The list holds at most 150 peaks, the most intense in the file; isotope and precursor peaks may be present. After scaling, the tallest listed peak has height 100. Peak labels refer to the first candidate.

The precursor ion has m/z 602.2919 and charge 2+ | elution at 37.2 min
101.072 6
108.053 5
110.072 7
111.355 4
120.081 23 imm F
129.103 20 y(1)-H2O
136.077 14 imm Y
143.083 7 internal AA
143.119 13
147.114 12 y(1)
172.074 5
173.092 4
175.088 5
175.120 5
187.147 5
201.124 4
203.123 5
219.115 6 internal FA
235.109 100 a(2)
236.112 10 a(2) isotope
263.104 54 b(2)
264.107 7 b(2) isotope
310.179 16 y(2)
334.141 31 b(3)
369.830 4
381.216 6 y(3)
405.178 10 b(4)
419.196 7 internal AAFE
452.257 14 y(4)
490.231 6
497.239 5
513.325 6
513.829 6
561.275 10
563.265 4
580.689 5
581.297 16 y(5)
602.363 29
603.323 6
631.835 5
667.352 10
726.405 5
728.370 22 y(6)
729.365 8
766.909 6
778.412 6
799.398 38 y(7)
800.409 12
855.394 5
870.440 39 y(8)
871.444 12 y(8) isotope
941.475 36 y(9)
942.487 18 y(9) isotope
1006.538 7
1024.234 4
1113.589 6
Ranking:
1. DFAAAFEAAYK: secure
Modified residues: none
Molecular formula: C57H78N12O17
Calculated monoisotopic mass: 1202.5608 Da
Matched intensity: 70%
From protein: Branched-chain amino acid ABC transporter substrate-binding protein (C3Y92_17535, A0A4P6HNW2)
Residues: 289-299
Precursor neutral mass: 1202.569 Da

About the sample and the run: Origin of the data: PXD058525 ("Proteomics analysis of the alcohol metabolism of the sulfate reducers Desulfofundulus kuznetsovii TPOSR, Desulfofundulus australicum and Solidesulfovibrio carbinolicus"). Sample details: material: cells; genotype: wild type; treatment: electron donor: methanol; dose: 20 mM; medium: sulfate basal medium with cobalt and vitamin B12; time: mid-exponential phase. Digestion was done with trypsin. Mass spectrometer: Orbitrap Exploris 480. Fragmentation method: HCD.